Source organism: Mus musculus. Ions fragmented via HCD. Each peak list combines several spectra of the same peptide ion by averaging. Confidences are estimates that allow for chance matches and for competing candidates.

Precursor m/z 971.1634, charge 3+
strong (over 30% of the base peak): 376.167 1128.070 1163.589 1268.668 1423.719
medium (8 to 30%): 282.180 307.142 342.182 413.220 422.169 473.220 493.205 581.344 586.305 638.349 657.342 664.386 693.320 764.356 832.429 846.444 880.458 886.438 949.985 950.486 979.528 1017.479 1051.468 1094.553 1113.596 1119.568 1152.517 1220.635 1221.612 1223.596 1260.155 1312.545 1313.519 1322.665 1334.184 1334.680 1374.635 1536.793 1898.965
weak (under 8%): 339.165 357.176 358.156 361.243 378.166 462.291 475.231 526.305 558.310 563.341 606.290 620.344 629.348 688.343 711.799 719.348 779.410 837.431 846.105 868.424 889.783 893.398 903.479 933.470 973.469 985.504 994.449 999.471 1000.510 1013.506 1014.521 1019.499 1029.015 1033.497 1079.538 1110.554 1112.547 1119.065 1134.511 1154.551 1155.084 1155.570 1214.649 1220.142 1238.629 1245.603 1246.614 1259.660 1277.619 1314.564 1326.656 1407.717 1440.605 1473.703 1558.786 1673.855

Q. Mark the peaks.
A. {"361.243": "y3 +TLK", "462.291": "y4 +T", "563.341": "y5 +T", "664.386": "y6 +T", "779.410": "y7 +D", "880.458": "y8 +T", "979.528": "y9 +V", "1094.553": "y10 +D", "1223.596": "y11 +E", "1322.665": "y12 +V", "1423.719": "y13 +T", "1536.793": "y14 +L", "1673.855": "y15 +H", "837.431": "y15 2+", "1898.965": "y17 +PQ", "949.985": "y17 2+", "985.504": "y18 2+ +A", "1029.015": "y19 2+ +S", "1079.538": "y20 2+ +T", "1128.070": "y21 2+ +P", "1163.589": "y22 2+ +A", "1220.142": "y23 2+ +I", "1268.668": "y24 2+ +P", "846.105": "y24 3+", "1334.184": "y25 2+ +M", "889.783": "y25 3+", "1407.717": "y26 2+ +F", "376.167": "b3 +PFM", "473.220": "b4 +P", "586.305": "b5 +I", "657.342": "b6 +A", "1013.506": "b10", "1110.554": "b11 +P", "1238.629": "b12 +Q", "688.343": "b13 2+ +H", "1326.656": "b25 2+", "1119.065": "y21-H2O 2+", "1119.568": "y21-NH3 2+", "1155.084": "y22-NH3 2+", "1259.660": "y24-H2O 2+", "1260.155": "y24-NH3 2+", "358.156": "b3-H2O", "558.310": "a5", "629.348": "a6", "282.180": "internal PIA", "342.182": "internal MPI", "357.176": "internal APTS", "413.220": "internal MPIA", "846.444": "y24 3+ iso1", "950.486": "y17 2+ iso1", "1014.521": "b10 iso1", "1155.570": "y22-NH3 2+ iso1", "1220.635": "y23 2+ iso1", "1334.680": "y25 2+ iso1"}

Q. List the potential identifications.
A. PFMPIAPTSAPQHLTVEDVTDTTTTLK, 0.99